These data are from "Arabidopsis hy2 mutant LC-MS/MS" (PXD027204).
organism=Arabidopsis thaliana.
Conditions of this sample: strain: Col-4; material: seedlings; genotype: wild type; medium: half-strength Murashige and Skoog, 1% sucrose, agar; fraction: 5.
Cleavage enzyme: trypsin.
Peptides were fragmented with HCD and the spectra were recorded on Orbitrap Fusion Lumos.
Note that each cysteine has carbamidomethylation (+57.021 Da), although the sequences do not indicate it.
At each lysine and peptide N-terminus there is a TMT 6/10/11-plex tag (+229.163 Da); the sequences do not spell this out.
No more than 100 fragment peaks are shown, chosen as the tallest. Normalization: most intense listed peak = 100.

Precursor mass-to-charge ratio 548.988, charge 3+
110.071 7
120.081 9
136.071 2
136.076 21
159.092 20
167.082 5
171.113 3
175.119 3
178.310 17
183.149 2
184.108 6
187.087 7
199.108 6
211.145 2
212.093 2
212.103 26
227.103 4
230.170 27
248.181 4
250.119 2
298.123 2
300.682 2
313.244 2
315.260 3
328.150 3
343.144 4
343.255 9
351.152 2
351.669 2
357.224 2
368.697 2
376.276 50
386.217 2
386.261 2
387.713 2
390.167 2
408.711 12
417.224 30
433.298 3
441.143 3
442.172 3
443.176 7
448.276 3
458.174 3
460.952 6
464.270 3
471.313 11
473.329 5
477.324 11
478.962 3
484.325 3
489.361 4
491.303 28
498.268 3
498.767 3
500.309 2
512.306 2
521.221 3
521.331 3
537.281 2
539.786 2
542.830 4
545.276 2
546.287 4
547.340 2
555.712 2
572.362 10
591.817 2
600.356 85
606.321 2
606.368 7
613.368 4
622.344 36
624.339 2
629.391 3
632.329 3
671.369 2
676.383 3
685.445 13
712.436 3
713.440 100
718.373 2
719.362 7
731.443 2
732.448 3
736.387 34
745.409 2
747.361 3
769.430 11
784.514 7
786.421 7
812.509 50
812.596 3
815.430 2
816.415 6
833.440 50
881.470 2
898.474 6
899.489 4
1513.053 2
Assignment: LQELVPNMDK
Conf.: 0.99
Alternatives: none
Mods: only the fixed ones; Elemental formula: C67[13C]8H127N15[15N]2O21S; Calculated monoisotopic mass: 1643.9322 Da; Intensity explained: 67%; Cleavages seen: 9 of 9; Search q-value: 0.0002
Interpreted peaks:
- 184.11: internal PN-CO
- 212.10: internal PN
- 230.17: intact tag
- 315.26: a1
- 343.14: internal PNM
- 343.26: b1
- 368.70: y4^2+
- 376.28: y1
- 408.71: y5-NH3^2+
- 417.22: y5^2+
- 458.17: internal PNMD
- 471.31: b2
- 491.30: y2
- 572.36: a3
- 600.36: b3
- 622.34: y3
- 685.45: a4
- 713.44: b4
- 718.37: y4-H2O
- 719.36: y4-NH3
- 736.39: y4
- 784.51: a5
- 812.51: b5
- 815.43: y5-H2O
- 816.42: y5-NH3
- 833.44: y5